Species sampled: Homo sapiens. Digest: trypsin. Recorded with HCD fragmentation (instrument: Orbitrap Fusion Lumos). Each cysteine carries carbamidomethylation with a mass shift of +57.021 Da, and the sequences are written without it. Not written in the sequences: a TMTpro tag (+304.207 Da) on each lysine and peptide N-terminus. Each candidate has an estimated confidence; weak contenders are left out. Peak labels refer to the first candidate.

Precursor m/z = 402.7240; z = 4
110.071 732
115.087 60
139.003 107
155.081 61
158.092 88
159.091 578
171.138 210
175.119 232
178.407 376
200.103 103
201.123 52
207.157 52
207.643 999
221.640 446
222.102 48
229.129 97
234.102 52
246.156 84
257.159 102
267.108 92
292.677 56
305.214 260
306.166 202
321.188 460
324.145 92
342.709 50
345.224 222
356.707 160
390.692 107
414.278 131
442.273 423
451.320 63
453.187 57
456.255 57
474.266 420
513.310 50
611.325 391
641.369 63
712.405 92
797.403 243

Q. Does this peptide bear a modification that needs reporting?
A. Negative.

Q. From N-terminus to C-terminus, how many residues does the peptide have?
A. The peptide is 12 residues long.

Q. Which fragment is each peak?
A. 110.07: Imm-H | 159.09: Imm-W | 321.19: b4++ | 221.64: b1++ | 442.27: b1+ | 474.27: y4+ | 611.33: y5+ | 305.21: whole tag | 797.40: y6+ | 175.12: y1+ | 345.22: y3+ | 306.17: y5++ | 356.71: b5++ | 414.28: a1+ | 390.69: y6-NH3++ | 200.10: internal-AAG | 257.16: b2++ | 229.13: y2-NH3+ | 324.15: internal-WH | 267.11: internal-HE | 712.41: b5+ | 158.09: y1-NH3+ | 246.16: y2+ | 641.37: b4+ | 453.19: internal-WHE | 456.26: y4-H2O+ | 292.68: b3++ | 513.31: b2+

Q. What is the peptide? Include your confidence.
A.
#1 HAAGAVWHEVAR | confident, 99%

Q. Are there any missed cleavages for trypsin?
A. Count: 0.

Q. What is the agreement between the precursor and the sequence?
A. The deviation from the calculated m/z of 402.7236 is +1.0 ppm.